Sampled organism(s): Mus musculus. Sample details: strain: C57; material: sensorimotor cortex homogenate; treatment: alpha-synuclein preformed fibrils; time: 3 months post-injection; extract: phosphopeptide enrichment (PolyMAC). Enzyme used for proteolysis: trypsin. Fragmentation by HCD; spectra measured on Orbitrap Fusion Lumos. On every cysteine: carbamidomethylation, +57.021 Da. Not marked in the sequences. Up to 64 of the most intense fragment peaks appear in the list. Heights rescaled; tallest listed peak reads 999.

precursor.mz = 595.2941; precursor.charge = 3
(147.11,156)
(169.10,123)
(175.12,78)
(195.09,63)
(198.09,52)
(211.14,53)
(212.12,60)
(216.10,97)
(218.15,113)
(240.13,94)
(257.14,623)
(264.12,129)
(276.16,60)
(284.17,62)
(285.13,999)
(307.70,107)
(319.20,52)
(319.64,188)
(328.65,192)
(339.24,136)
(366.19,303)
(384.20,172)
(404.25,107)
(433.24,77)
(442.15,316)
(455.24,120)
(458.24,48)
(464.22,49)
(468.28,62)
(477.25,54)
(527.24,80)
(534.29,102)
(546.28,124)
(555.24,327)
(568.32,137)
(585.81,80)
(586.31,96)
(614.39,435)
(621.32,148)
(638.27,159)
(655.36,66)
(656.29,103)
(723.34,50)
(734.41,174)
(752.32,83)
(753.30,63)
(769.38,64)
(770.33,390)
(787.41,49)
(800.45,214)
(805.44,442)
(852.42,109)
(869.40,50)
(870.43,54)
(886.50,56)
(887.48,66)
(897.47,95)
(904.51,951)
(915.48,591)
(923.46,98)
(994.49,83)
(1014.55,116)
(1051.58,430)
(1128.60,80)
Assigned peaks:
  147.11 y1+ +K
  276.16 y2+ +E
  404.25 y3+ +K
  614.39 y5+ +PL
  307.70 y5++
  800.45 y7+ +GE
  915.48 y8+ +N[Deamidated]
  458.24 y8++
  1014.55 y9+ +V
  1128.60 y10+ +N
  195.09 b2+ +HG
  442.15 b4+ +SC
  555.24 b5+ +I
  656.29 b6+ +T
  328.65 b6++
  770.33 b7+ +N
  869.40 b8+ +V
  897.47 y8-H2O+
  638.27 b6-H2O+
  319.64 b6-H2O++
  752.32 b7-H2O+
  753.30 b7-NH3+
  527.24 a5+
  339.24 int PLK
  468.28 int EPLK
Peptide: HGSCITNVN[Deamidated]GEPLKEK, high, 99%
Modified residues: deamidation on N9 | Molecular formula: C74H122N22O27S | Calculated monoisotopic mass: 1782.8570 Da | Bonds covered: 11 of 15 | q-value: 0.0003